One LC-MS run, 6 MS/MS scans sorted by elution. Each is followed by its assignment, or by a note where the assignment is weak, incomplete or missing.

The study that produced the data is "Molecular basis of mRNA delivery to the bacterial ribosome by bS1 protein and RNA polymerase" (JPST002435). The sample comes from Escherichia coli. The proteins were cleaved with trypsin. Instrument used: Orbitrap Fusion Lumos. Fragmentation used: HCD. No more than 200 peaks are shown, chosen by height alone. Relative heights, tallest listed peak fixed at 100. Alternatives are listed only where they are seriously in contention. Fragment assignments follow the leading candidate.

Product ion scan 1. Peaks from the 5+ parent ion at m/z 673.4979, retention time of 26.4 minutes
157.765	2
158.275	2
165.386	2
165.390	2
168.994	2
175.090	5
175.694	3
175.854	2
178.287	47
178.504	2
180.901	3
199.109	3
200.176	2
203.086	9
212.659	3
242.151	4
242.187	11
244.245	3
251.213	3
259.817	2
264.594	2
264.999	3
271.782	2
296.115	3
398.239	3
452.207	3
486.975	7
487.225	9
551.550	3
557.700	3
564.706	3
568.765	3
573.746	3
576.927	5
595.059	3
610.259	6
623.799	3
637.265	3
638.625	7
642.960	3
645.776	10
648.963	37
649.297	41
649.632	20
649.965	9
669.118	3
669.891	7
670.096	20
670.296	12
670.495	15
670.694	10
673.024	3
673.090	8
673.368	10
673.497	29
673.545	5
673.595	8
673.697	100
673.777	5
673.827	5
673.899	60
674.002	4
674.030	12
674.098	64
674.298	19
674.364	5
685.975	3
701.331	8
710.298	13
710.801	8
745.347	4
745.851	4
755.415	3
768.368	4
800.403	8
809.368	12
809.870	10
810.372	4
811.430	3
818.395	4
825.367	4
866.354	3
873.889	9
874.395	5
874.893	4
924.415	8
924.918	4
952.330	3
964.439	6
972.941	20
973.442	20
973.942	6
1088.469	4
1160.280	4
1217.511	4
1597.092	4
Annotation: no ion series assigned
Interpretation: no reliable match

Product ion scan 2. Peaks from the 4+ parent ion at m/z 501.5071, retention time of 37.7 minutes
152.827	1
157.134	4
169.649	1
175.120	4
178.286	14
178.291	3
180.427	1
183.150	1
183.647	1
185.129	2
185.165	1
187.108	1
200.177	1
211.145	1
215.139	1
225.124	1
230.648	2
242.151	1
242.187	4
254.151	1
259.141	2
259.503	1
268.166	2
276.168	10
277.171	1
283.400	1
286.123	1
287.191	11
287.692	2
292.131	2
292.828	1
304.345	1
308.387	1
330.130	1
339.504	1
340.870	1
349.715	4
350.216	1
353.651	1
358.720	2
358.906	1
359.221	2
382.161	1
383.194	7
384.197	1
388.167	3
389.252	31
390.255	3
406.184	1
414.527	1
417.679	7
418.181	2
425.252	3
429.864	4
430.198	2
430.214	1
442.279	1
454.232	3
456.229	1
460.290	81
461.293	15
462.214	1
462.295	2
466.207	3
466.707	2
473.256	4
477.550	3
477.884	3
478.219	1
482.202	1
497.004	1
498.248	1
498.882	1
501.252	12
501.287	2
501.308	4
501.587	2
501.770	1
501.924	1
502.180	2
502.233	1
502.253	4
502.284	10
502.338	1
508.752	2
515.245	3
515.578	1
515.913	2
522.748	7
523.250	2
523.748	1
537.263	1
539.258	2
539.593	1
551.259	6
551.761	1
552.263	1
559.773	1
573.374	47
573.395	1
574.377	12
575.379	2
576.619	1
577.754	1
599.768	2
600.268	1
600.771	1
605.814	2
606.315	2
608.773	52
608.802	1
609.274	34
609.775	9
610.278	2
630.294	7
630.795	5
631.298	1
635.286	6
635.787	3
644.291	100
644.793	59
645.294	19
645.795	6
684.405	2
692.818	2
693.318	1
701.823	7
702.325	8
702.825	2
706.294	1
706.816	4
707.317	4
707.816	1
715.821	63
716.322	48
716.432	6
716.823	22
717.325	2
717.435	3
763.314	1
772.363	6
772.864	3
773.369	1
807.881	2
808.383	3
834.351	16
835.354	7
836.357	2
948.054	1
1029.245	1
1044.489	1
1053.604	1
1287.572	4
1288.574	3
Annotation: y1 (175.12), y2 (276.17), y3 (389.25), y4 (460.29), y4²⁺ (230.65), y5 (573.37), y5²⁺ (287.19), y6 (716.43), y6²⁺ (358.72), b5 (482.20), b7 (706.29), b7²⁺ (353.65), b8 (763.31), b8²⁺ (382.16), b9 (834.35), b9²⁺ (417.68), b10²⁺ (466.21), b11 (1044.49), b11²⁺ (522.75), b12²⁺ (551.26), b13²⁺ (608.77), b13³⁺ (406.18), b14 (1287.57), b14²⁺ (644.29), b14³⁺ (429.86), b15²⁺ (715.82), b15³⁺ (477.55), b16²⁺ (772.36), b16³⁺ (515.25), b17²⁺ (807.88), b18³⁺ (576.62), y2-NH3 (259.14), y4-H2O (442.28), y6-H2O²⁺ (349.72), b13-H2O²⁺ (599.77), b14-H2O²⁺ (635.29), b15-H2O²⁺ (706.82), prec-H2O⁴⁺ (497.00), internal-IA-CO (157.13), internal-PL-CO (183.15), internal-IA (185.13), internal-PL (211.15), internal-LT (215.14), internal-PLG (268.17), internal-DAE(me) (330.13), internal-PLGD (383.19), internal-PLGDA (454.23), y2 isotope (277.17), y5²⁺ isotope (287.69), y6-H2O²⁺ isotope (350.22), y6²⁺ isotope (359.22), internal-PLGD isotope (384.20), y3 isotope (390.26), b9²⁺ isotope (418.18), b14³⁺ isotope (430.20), y4 isotope (461.29), y4 2nd isotope (462.30), b10²⁺ isotope (466.71), b15³⁺ isotope (477.88), b15³⁺ 2nd isotope (478.22), b16³⁺ isotope (515.58), b16³⁺ 2nd isotope (515.91), b11²⁺ isotope (523.25), b11²⁺ 2nd isotope (523.75), b12²⁺ isotope (551.76), b12²⁺ 2nd isotope (552.26), y5 isotope (574.38), y5 2nd isotope (575.38), b13-H2O²⁺ isotope (600.27), b13-H2O²⁺ 2nd isotope (600.77), b13²⁺ isotope (609.27), b13²⁺ 2nd isotope (609.78), b13²⁺ 3rd isotope (610.28), b14-H2O²⁺ isotope (635.79), b14²⁺ isotope (644.79), b14²⁺ 2nd isotope (645.29), b14²⁺ 3rd isotope (645.80), b15-H2O²⁺ isotope (707.32), b15-H2O²⁺ 2nd isotope (707.82), b15²⁺ isotope (716.32), b15²⁺ 2nd isotope (716.82), b15²⁺ 3rd isotope (717.33), y6 isotope (717.44), b16²⁺ isotope (772.86), b16²⁺ 2nd isotope (773.37), b17²⁺ isotope (808.38), b9 isotope (835.35), b9 2nd isotope (836.36), b14 isotope (1288.57)
Interpretation: AGTHDSHGAPLGDAE(me)IALTR
Match confidence: 90%

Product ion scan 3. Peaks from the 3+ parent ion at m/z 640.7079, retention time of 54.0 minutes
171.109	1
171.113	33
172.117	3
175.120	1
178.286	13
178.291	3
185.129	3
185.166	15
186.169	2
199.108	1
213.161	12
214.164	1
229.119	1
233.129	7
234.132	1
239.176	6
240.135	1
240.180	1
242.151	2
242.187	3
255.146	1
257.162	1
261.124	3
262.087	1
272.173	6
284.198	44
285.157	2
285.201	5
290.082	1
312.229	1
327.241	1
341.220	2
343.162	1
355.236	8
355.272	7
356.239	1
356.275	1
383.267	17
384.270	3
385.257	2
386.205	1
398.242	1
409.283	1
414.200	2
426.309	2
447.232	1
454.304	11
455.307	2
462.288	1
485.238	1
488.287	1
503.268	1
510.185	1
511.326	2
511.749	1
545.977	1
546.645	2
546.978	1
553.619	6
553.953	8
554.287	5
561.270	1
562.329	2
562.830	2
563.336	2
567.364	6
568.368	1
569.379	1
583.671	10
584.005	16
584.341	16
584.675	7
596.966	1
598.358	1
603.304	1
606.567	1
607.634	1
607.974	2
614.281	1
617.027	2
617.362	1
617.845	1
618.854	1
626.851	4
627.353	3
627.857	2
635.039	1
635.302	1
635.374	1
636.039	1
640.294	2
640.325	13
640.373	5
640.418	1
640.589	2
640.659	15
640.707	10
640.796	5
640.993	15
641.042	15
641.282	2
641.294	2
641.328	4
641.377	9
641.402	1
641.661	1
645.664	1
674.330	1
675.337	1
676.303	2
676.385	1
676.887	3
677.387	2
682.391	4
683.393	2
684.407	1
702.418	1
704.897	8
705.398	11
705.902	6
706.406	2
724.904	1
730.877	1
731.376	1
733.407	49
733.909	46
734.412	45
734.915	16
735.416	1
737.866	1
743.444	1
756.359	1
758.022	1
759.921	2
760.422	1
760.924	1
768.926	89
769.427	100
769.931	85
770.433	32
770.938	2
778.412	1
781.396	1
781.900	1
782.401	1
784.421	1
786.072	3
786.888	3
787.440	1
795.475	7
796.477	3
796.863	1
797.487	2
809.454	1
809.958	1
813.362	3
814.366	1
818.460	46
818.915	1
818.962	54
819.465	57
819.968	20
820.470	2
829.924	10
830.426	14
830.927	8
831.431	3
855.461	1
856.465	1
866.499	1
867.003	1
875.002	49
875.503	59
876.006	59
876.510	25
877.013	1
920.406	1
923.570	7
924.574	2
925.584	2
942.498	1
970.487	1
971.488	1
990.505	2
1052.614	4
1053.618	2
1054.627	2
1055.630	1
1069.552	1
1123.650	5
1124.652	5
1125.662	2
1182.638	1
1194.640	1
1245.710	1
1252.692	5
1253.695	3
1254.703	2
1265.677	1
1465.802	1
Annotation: y1 (175.12), y7 (866.50), y12 (1465.80), y12²⁺ (733.41), y15²⁺ (875.00), y15³⁺ (583.67), b2 (171.11), b3 (242.15), b4 (355.24), b5 (454.30), y2-NH3 (257.16), a4 (327.24), a5 (426.31), prec³⁺ (640.37), b2 isotope (172.12), b4 isotope (356.24), b5 isotope (455.31), y15³⁺ isotope (584.01), y15³⁺ 2nd isotope (584.34), y15³⁺ 3rd isotope (584.68), y12²⁺ isotope (733.91), y12²⁺ 2nd isotope (734.41), y12²⁺ 3rd isotope (734.92), y15²⁺ isotope (875.50), y15²⁺ 2nd isotope (876.01), y15²⁺ 3rd isotope (876.51)
Interpretation: IGALVRNTDLVAHERVR selected as M+1
Match confidence: 30%

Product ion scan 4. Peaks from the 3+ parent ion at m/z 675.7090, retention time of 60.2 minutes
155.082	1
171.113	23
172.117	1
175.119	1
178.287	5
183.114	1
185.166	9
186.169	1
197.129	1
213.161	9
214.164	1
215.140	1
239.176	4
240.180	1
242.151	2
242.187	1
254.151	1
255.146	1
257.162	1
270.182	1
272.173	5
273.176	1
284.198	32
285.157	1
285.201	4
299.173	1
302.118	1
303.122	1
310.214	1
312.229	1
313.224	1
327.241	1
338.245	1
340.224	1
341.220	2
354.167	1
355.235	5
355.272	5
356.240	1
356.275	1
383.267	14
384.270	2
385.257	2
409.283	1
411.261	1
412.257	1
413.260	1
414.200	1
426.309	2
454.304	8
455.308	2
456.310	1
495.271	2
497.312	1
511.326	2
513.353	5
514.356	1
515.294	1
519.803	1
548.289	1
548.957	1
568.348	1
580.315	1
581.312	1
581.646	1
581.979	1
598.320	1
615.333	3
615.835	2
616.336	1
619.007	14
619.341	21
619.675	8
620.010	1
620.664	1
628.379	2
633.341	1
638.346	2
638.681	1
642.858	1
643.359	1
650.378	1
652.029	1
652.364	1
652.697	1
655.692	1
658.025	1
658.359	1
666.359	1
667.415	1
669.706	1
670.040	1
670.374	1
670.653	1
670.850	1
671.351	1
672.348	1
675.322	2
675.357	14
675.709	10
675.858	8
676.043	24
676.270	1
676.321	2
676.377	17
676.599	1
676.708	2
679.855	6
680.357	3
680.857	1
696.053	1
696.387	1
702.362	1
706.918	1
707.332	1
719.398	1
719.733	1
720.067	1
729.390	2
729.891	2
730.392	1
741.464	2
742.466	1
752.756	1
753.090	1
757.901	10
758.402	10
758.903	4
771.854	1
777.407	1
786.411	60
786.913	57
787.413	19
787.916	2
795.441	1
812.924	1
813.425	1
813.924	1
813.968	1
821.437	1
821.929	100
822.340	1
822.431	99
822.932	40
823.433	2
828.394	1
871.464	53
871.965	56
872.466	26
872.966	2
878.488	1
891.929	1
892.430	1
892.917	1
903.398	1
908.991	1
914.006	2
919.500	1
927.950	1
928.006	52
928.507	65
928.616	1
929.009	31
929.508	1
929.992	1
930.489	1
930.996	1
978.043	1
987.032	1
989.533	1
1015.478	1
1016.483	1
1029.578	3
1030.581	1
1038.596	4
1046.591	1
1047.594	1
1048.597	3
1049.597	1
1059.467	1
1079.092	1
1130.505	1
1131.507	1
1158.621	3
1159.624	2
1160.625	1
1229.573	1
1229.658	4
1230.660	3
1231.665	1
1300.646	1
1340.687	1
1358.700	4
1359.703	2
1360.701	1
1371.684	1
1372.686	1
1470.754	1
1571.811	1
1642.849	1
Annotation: y9 (1158.62), y13 (1571.81), y13²⁺ (786.41), y15²⁺ (871.46), y15³⁺ (581.31), y16²⁺ (928.01), y16³⁺ (619.01), b2 (171.11), b3 (284.20), b4 (355.24), b5 (454.30), y2-H2O (242.19), y13-H2O²⁺ (777.41), y16-NH3²⁺ (919.50), b7-NH3 (666.36), a4 (327.24), a5 (426.31), prec-H2O³⁺ (669.71), prec³⁺ (675.71), internal-NAL (299.17), internal-DNAL (414.20), b2 isotope (172.12), b3 isotope (285.20), b4 isotope (356.24), b5 isotope (455.31), b5 2nd isotope (456.31), y15³⁺ isotope (581.65), y15³⁺ 2nd isotope (581.98), y16³⁺ isotope (619.34), y16³⁺ 2nd isotope (619.68), y16³⁺ 3rd isotope (620.01), prec-H2O³⁺ isotope (670.04), prec-H2O³⁺ 2nd isotope (670.37), y13²⁺ isotope (786.91), y13²⁺ 2nd isotope (787.41), y13²⁺ 3rd isotope (787.92), y15²⁺ isotope (871.97), y15²⁺ 2nd isotope (872.47), y15²⁺ 3rd isotope (872.97), y16²⁺ isotope (928.51), y16²⁺ 2nd isotope (929.01), y16²⁺ 3rd isotope (929.51), y9 isotope (1159.62), y9 2nd isotope (1160.63)
Interpretation: VAIAVDNALAYQ(deam)EIHRLK
Match confidence: 15%
Other candidates: VAIAVDN(deam)ALAYQEIHRLK (10%); VAIAVDNALAYQEIHR(cit)LK (5%)

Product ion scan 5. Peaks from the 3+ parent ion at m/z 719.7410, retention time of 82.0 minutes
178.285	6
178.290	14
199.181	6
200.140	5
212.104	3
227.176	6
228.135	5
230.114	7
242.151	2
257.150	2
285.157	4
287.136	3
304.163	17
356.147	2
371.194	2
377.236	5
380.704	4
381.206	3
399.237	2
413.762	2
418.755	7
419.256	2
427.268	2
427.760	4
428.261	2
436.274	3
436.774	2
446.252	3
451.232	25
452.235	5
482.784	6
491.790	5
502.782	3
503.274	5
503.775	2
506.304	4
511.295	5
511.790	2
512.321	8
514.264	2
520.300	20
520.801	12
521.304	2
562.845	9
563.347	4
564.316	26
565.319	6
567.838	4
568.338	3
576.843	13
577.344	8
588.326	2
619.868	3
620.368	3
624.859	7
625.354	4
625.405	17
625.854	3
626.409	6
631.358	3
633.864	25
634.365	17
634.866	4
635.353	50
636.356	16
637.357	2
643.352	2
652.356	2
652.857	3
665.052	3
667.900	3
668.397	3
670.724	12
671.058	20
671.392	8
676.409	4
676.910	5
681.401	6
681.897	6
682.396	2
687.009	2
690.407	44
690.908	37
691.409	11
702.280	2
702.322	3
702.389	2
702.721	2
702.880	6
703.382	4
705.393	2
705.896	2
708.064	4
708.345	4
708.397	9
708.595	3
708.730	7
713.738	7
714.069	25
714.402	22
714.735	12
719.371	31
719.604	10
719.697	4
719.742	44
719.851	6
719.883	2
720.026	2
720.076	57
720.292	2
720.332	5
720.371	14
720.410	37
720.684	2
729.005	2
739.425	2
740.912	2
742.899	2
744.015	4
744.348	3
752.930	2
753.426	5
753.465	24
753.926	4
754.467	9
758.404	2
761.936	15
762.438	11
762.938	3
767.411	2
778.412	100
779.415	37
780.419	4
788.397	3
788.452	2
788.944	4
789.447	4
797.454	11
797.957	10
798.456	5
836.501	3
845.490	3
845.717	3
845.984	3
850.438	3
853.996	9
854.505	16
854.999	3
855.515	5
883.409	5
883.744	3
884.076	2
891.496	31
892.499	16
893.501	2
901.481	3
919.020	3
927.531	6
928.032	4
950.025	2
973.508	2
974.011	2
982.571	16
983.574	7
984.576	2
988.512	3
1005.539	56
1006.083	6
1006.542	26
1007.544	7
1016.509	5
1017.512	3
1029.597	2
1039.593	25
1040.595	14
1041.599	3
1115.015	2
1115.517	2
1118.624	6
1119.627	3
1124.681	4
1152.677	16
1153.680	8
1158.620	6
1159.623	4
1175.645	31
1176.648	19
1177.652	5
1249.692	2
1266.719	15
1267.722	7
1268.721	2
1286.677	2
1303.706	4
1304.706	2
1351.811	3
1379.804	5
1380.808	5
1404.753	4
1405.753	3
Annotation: y2 (304.16), y3 (451.23), y4 (564.32), y5 (635.35), y6 (778.41), y7 (891.50), y7²⁺ (446.25), y8 (1005.54), y8²⁺ (503.27), y9 (1118.62), y10 (1175.65), y10²⁺ (588.33), y11 (1303.71), y11²⁺ (652.36), y12 (1404.75), y12²⁺ (702.88), b3 (399.24), b4 (512.32), b5 (625.41), b6 (753.47), b6²⁺ (377.24), b7 (854.51), b7²⁺ (427.76), b8 (982.57), b8²⁺ (491.79), b9 (1039.59), b9²⁺ (520.30), b10 (1152.68), b10²⁺ (576.84), b11 (1266.72), b11²⁺ (633.86), b12 (1379.80), b12²⁺ (690.41), b13²⁺ (761.94), b14²⁺ (797.45), b15²⁺ (854.00), b16²⁺ (927.53), y2-NH3 (287.14), y6-H2O²⁺ (380.70), y8-NH3 (988.51), y10-NH3 (1158.62), y11-NH3 (1286.68), y11-H2O²⁺ (643.35), b7-H2O (836.50), b7-H2O²⁺ (418.76), b8-H2O²⁺ (482.78), b9-H2O²⁺ (511.30), b9-NH3²⁺ (511.79), b10-H2O²⁺ (567.84), b11-NH3 (1249.69), b11-H2O²⁺ (624.86), b12-H2O²⁺ (681.40), b13-H2O²⁺ (752.93), b13-NH3²⁺ (753.43), b14-H2O²⁺ (788.45), b14-NH3²⁺ (788.94), b15-NH3²⁺ (845.49), b16-NH3²⁺ (919.02), a10 (1124.68), a12 (1351.81), prec-H2O³⁺ (713.74), prec-NH3³⁺ (714.07), prec³⁺ (719.74), internal-IL-CO (199.18), internal-LN-CO (200.14), internal-QT-H2O (212.10), internal-IL (227.18), internal-LN (228.14), internal-QT (230.11), internal-LQ (242.15), internal-IE(me) (257.15), internal-GLN (285.16), internal-NIE(me) (371.19), y6-H2O²⁺ isotope (381.21), b7-H2O²⁺ isotope (419.26), b7²⁺ isotope (428.26), y3 isotope (452.24), y8²⁺ isotope (503.78), b9²⁺ isotope (520.80), b9²⁺ 2nd isotope (521.30), y4 isotope (565.32), b10-H2O²⁺ isotope (568.34), b10²⁺ isotope (577.34), b5 isotope (626.41), b11²⁺ isotope (634.37), b11²⁺ 2nd isotope (634.87), y5 isotope (636.36), y5 2nd isotope (637.36), y11²⁺ isotope (652.86), b12-H2O²⁺ isotope (681.90), b12-H2O²⁺ 2nd isotope (682.40), b12²⁺ isotope (690.91), b12²⁺ 2nd isotope (691.41), y12²⁺ isotope (703.38), prec-NH3³⁺ isotope (714.40), prec-NH3³⁺ 2nd isotope (714.74), b13-NH3²⁺ isotope (753.93), b6 isotope (754.47), b13²⁺ isotope (762.44), b13²⁺ 2nd isotope (762.94), y6 isotope (779.42), y6 2nd isotope (780.42), b14-NH3²⁺ isotope (789.45), b14²⁺ isotope (797.96), b14²⁺ 2nd isotope (798.46), b15-NH3²⁺ isotope (845.98), b7 isotope (855.52), y7 isotope (892.50), y7 2nd isotope (893.50), b16²⁺ isotope (928.03), b8 isotope (983.57), b8 2nd isotope (984.58), y8 isotope (1006.54), y8 2nd isotope (1007.54), b9 isotope (1040.60), b9 2nd isotope (1041.60), y9 isotope (1119.63), b10 isotope (1153.68), y10-NH3 isotope (1159.62), y10 isotope (1176.65), y10 2nd isotope (1177.65), b11 isotope (1267.72), b11 2nd isotope (1268.72), y11 isotope (1304.71), b12 isotope (1380.81), y12 isotope (1405.75)
Interpretation: LREILQTQGLNIE(me)ALFRE
Match confidence: 90%

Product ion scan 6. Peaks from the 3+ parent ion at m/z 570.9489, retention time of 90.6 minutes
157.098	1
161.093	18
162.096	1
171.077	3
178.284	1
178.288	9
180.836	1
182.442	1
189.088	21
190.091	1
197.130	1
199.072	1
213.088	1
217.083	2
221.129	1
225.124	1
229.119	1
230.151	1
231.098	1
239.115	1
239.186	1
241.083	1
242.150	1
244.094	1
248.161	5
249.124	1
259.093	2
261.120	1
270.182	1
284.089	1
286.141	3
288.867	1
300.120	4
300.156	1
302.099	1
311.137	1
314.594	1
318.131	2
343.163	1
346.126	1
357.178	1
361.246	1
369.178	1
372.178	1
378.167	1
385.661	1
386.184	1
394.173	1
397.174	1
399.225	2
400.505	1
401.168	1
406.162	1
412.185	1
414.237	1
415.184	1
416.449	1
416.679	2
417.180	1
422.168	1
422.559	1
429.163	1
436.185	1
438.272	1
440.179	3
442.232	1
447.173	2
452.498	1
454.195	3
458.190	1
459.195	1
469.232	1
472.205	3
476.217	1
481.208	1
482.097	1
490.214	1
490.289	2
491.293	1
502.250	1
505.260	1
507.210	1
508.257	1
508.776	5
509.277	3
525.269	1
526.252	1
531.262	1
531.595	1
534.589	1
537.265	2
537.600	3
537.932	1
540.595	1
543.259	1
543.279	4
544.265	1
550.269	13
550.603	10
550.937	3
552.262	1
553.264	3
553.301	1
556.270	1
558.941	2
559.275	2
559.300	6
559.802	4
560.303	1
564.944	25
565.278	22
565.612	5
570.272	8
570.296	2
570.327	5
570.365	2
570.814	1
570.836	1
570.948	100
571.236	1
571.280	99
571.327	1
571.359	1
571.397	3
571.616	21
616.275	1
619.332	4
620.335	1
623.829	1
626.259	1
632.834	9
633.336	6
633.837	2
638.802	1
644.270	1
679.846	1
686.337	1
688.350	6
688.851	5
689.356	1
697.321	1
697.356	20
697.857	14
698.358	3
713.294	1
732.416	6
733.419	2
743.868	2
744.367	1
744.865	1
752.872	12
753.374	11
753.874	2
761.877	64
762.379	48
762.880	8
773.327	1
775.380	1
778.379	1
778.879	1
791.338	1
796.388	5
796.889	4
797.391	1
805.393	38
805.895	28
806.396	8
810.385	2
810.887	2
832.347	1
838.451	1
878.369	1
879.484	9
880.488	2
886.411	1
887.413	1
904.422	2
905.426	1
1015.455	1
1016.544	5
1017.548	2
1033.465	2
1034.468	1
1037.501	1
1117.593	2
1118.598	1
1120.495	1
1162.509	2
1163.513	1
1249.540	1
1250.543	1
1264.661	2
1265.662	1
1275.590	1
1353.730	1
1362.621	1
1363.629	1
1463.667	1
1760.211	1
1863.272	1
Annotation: y2 (248.16), y3 (361.25), y4 (490.29), y5 (619.33), y6 (732.42), y7 (879.48), y8 (1016.54), y8²⁺ (508.78), y9 (1117.59), y9²⁺ (559.30), y10 (1264.66), y10²⁺ (632.83), y11²⁺ (697.36), y12²⁺ (761.88), y12³⁺ (508.26), y13²⁺ (805.39), y13³⁺ (537.27), b2 (189.09), b3 (318.13), b4 (447.17), b7 (832.35), b7²⁺ (416.68), b8²⁺ (490.21), b12 (1463.67), y2-H2O (230.15), y10-H2O²⁺ (623.83), y11-H2O²⁺ (688.35), y12-H2O²⁺ (752.87), y13-H2O²⁺ (796.39), b2-H2O (171.08), b3-H2O (300.12), b4-H2O (429.16), b8-H2O²⁺ (481.21), a2 (161.09), prec-H2O³⁺ (564.94), prec³⁺ (570.95), internal-SE-H2O (199.07), internal-SE (217.08), internal-FT-CO (221.13), internal-EE-CO (231.10), internal-TH (239.12), internal-EE-H2O (241.08), internal-FT (249.12), internal-EE (259.09), internal-SEE (346.13), internal-LEE (372.18), internal-EFT (378.17), internal-FTH (386.18), internal-EEF (406.16), internal-EEFT (507.21), a2 isotope (162.10), b2 isotope (190.09), b7²⁺ isotope (417.18), y4 isotope (491.29), y8²⁺ isotope (509.28), y13³⁺ isotope (537.60), y13³⁺ 2nd isotope (537.93), y9²⁺ isotope (559.80), y9²⁺ 2nd isotope (560.30), prec-H2O³⁺ isotope (565.28), prec-H2O³⁺ 2nd isotope (565.61), prec³⁺ isotope (571.28), y5 isotope (620.34), y10²⁺ isotope (633.34), y10²⁺ 2nd isotope (633.84), y11-H2O²⁺ isotope (688.85), y11-H2O²⁺ 2nd isotope (689.36), y11²⁺ isotope (697.86), y11²⁺ 2nd isotope (698.36), y6 isotope (733.42), y12-H2O²⁺ isotope (753.37), y12-H2O²⁺ 2nd isotope (753.87), y12²⁺ isotope (762.38), y12²⁺ 2nd isotope (762.88), y13-H2O²⁺ isotope (796.89), y13-H2O²⁺ 2nd isotope (797.39), y13²⁺ isotope (805.90), y13²⁺ 2nd isotope (806.40), y7 isotope (880.49), y8 isotope (1017.55), y9 isotope (1118.60), y10 isotope (1265.66)
Interpretation: TSEEFTHFLEELTK
Match confidence: 99%